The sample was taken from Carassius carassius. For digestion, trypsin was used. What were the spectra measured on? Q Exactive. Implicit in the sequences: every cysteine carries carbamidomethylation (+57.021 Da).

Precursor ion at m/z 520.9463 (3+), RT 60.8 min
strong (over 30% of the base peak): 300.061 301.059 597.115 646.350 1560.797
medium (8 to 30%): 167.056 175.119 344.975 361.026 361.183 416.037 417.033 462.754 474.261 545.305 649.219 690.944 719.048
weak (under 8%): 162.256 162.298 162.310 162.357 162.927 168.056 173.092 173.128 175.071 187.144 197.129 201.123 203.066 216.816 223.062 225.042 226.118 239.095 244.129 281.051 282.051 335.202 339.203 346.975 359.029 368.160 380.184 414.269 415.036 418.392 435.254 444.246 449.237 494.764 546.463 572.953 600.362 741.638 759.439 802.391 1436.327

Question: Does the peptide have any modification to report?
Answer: Modifications to report: none.

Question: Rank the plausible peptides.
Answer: DSDKLDKLTALADR
ID confidence: almost certain

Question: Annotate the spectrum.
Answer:
| m/z | ion |
|---|---|
| 646.35 | y6 |
| 545.31 | y5 |
| 474.26 | y4 |
| 361.18 | y3 |
| 175.12 | y1 |
| 759.44 | y7 |
| 802.39 | b7 |
| 175.07 | a2 |
| 203.07 | b2 |
| 449.24 | b8-H2O++ |
| 414.27 | int. KLTA |
| 444.25 | int. SDKL |

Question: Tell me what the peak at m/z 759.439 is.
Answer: The identity of the m/z 759.439 peak is y7: the last 7 residues (LTALADR), charge 1+.

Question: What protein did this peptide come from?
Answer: CD2 antigen cytoplasmic tail-binding protein 2 (LOC113045488, A0A6P6JPZ2, Carassius auratus), residues 257 to 270.

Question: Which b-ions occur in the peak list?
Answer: b2 and b7.